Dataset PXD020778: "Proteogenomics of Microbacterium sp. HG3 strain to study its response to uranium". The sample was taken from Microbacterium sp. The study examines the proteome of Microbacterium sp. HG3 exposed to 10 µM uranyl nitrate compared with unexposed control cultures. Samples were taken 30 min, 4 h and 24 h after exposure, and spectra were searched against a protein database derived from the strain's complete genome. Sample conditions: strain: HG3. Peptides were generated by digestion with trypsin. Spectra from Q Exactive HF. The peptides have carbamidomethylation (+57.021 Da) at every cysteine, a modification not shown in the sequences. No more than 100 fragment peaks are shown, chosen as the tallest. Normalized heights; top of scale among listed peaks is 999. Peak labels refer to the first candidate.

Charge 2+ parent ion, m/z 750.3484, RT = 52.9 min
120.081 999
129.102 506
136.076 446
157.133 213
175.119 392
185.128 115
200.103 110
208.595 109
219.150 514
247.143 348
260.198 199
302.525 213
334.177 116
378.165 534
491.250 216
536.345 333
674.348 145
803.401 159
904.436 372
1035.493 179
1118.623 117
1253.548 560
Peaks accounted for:
175.12 → y1 +R
674.35 → y6
803.40 → y7 +Q(+0.98)
904.44 → y8 +T
1035.49 → y9 +M
1253.55 → y11 +SM
247.14 → b2 +FV
334.18 → b3 +S
219.15 → a2
120.08 → Imm-F
Likeliest peptide: FVSMMTQ(+0.98)SPESVR
Certainty: 99%
Calculated monoisotopic mass: 1498.6796 Da | Backbone bonds with an ion: 7 of 12 | Observed mass: 1498.682 Da